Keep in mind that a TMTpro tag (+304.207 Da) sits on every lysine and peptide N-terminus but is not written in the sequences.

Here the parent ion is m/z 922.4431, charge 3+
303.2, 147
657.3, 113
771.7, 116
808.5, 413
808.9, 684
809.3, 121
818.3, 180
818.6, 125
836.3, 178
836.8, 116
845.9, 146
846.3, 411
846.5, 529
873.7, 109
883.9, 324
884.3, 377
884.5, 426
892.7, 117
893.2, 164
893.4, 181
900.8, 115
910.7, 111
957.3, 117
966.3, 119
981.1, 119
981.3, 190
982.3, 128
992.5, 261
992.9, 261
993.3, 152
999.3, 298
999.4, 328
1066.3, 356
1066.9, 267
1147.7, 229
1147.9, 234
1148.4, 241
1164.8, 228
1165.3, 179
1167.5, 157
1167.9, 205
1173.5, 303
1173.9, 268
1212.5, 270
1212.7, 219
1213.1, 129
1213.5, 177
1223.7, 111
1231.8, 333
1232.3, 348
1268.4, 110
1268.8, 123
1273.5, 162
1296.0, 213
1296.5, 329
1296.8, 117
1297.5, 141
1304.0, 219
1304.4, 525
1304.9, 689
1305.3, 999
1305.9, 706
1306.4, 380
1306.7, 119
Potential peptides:
1. DQQSAFYEILNMPNLNEEQR and a sodium ion in place of a proton (+21.982 Da), position not fixed by the fragments - weak, 40%
2. another sequence or form - weak, 60%
Marked peaks:
303.2: y2
999.4: y8
893.4: y14^2
1173.5: y19^2
818.3: b11^2
884.3: b12^2
1167.9: b17^2
1232.3: b18^2
1296.5: b19^2
657.3: y5-18
981.3: b6 or y8-18

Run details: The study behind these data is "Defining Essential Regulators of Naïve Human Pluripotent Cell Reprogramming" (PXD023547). The sample was sourced from Homo sapiens. Experimental condition: material: pluripotent stem cell chromatin; extract: anti-PCGF3+5 chromatin immunoprecipitation (RIME). Proteins were proteolysed with trypsin. Spectra were acquired by CID fragmentation; the instrument was Orbitrap Fusion Lumos. The fragment scans are low resolution (about ±0.5 m/z).